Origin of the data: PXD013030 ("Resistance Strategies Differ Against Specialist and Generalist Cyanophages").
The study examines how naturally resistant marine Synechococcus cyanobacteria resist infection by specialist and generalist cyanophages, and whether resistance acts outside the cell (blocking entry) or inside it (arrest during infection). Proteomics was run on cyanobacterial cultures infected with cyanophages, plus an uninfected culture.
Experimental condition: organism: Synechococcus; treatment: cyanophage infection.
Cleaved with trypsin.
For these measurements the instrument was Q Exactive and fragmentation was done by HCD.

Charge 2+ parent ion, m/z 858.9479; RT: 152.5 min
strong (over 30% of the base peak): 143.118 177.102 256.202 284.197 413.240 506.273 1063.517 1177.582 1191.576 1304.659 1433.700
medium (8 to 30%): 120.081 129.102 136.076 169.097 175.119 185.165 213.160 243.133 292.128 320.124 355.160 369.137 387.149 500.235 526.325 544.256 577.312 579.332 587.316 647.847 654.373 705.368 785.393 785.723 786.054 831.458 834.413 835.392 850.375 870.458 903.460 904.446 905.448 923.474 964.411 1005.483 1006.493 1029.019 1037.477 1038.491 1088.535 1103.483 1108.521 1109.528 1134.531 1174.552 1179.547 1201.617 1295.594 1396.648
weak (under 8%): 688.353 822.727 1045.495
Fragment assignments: 120.081 immonium F; 143.118 a1; 169.097 AP internal; 175.119 y1; 243.133 LE internal; 256.202 a2; 284.197 b2; 413.240 b3; 506.273 y4; 526.325 b4; 577.312 y5; 705.368 y6; 834.413 y7; 905.448 y8; 1006.493 y9; 1063.517 y10; 1174.552 y11-NH3; 1191.576 y11; 1304.659 y12; 1433.700 y13
Peptide: (+57.02)-LLELQGTAEQAPFSR
Confidence: 65%
Lower-ranked matches: n/a